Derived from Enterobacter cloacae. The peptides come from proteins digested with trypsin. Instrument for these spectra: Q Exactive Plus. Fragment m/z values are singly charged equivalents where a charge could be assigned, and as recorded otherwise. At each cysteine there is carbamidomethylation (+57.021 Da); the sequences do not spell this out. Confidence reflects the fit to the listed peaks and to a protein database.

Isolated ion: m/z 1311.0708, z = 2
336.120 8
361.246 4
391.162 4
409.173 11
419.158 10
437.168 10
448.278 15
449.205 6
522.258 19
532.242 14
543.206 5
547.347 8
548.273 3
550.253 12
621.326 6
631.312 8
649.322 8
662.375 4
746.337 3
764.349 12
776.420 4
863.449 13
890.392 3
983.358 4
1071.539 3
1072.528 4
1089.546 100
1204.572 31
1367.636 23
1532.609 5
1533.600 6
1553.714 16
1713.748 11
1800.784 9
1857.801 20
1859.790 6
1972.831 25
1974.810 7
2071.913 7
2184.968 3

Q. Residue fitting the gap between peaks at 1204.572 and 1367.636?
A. A difference of 163.064 is observed; it matches tyrosine (Y), residue mass 163.063.

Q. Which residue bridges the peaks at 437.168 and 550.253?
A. Subtraction gives 113.085, which matches the residue mass of leucine or isoleucine (L/I) (113.084).

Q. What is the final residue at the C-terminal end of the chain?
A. The residue is lysine (K).

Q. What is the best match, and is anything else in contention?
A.
- TN[+0.9840]GYIVDGSCWYDPESNDVSTLK, 95%

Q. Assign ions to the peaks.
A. int(N[+0.9840]GY) (336.120), y3 (361.246), a4 (409.173), b4-H2O (419.158), b4 (437.168), y4 (448.278), int(N[+0.9840]GYI) (449.205), a5 (522.258), b5-H2O (532.242), int(PESND) (543.206), y5 (547.347), b5 (550.253), a6 (621.326), b6-H2O (631.312), b6 (649.322), y6 (662.375), b7-H2O (746.337), b7 (764.349), y7 (776.420), y8 (863.449), b9-H2O (890.392), y10-H2O (1071.539), y10-NH3 (1072.528), y10 (1089.546), y11 (1204.572), y12 (1367.636), b13 (1532.609), b13 iso1 (1533.600), y13 (1553.714), y14 (1713.748), y15 (1800.784), y16 (1857.801), y17 (1972.831), y18 (2071.913), y19 (2184.968)